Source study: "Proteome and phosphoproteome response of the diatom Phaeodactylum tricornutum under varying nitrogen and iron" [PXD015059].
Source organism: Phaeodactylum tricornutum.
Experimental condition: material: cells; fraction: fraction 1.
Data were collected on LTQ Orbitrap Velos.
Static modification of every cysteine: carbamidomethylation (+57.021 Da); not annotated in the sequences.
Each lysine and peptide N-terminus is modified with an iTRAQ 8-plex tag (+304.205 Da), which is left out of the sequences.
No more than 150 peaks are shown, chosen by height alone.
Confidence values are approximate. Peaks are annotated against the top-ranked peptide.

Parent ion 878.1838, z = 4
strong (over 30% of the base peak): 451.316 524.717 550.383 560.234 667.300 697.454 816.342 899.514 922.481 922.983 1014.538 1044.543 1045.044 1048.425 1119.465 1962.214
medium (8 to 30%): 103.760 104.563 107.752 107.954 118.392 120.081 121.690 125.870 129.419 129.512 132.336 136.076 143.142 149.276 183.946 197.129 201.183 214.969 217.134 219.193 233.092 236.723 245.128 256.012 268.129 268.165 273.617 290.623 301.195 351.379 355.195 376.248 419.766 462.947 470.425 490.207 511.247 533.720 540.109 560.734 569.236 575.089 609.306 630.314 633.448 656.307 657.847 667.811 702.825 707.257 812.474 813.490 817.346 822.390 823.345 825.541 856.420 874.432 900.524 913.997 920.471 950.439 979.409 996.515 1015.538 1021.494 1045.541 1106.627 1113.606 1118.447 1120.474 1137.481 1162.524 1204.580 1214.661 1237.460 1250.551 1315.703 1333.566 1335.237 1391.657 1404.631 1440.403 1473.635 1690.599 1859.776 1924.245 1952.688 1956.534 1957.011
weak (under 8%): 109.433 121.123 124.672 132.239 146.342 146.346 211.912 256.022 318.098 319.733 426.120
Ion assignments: no assignments
Sequence: no peptide assigned
Precursor neutral mass: 3508.706 Da